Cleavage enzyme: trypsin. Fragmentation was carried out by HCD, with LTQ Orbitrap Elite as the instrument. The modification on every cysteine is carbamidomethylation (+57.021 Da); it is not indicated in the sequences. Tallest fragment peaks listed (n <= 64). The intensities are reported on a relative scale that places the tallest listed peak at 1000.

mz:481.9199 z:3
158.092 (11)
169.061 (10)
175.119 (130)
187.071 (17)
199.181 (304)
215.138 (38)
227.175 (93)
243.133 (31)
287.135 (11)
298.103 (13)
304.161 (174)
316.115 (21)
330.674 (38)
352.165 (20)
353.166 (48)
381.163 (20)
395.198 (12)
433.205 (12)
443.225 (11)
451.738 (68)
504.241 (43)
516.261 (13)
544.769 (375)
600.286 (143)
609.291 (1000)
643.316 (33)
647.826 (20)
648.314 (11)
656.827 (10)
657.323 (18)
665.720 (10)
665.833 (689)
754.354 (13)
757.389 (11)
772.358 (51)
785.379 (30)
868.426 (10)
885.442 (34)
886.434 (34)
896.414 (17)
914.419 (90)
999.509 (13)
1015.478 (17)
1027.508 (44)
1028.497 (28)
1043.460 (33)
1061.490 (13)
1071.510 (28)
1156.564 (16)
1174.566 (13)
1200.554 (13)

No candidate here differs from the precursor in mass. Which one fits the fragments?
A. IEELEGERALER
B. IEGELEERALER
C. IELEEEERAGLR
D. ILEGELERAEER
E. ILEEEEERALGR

D - ILEGELERAEER. The counts of b and y ions that match are 5 for A, 6 for B, 6 for C, 12 for D and 6 for E.

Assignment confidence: 99%
Marked peaks:
609.291  y10²⁺
665.833  y11²⁺
544.769  y9²⁺
199.181  a2
304.161  y2
600.286  y10-H2O²⁺
175.119  y1
227.175  b2
451.738  y7²⁺
772.358  y6-NH3
504.241  y4
330.674  y5²⁺
215.138  int. LE-CO
885.442  y7-NH3
643.316  y5-NH3
243.133  int. LE
1071.510  y9-NH3
316.115  int. EGE
657.323  y11-NH3²⁺
187.071  int. EG
516.261  y8²⁺
298.103  int. EGE-H2O
1200.554  y10-NH3
395.198  y6²⁺
433.205  y3
287.135  y2-NH3
158.092  y1-NH3
443.225  y7-NH3²⁺
169.061  int. EG-H2O
656.827  y11-H2O²⁺